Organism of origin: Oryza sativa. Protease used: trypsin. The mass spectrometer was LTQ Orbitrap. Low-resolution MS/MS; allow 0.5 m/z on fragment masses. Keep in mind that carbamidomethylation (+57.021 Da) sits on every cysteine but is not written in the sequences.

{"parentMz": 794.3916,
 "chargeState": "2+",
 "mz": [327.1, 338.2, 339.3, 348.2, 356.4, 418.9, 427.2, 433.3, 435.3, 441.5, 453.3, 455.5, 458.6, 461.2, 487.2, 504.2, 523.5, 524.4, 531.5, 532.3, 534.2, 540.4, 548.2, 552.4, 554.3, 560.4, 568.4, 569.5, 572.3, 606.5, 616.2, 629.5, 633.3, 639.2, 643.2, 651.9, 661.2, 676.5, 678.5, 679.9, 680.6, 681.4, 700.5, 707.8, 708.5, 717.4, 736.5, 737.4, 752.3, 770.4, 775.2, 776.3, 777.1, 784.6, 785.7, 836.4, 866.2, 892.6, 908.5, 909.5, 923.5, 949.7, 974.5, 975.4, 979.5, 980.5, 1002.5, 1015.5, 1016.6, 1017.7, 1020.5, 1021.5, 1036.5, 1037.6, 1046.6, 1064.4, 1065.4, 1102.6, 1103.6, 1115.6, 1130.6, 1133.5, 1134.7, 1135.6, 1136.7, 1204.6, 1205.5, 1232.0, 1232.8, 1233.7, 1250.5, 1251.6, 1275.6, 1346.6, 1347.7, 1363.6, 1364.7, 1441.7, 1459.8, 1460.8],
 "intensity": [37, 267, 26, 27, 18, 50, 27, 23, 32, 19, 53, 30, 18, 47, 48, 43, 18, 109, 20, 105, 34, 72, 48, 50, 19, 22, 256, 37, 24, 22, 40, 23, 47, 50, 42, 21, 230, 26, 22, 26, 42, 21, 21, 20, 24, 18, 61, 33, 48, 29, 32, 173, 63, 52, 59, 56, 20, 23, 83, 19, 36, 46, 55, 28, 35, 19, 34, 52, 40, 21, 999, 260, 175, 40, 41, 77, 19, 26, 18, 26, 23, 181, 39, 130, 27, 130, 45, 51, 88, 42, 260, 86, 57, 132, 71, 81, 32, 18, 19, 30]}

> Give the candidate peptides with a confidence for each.
HSIDVGAGVIDADYR
Chance of being right: 0.99
Next best: none in contention

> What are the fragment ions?
y5 (639.2) | y6 (752.3) | y8 (908.5) | y9 (979.5) | y10 (1036.5) | y13 (1363.6) | b5 (552.4) | b9 (836.4) | b5-H2O (534.2) | b11-H2O (1046.6) | y2 or b3 (338.2) | y4 or a5 (524.4) | y11++ or b12++ (568.4) | y11 or b12 (1135.6) | y12 or b13 (1250.5) | y8 13C (909.5) | y9 13C (980.5) | y10 13C (1037.6) | y13 13C (1364.7)

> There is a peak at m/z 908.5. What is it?
The peak at m/z 908.5 comes from y8, that is, the last 8 residues (GVIDADYR), charge 1+.

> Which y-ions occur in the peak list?
y5, y6, y8, y9, y10 and y13.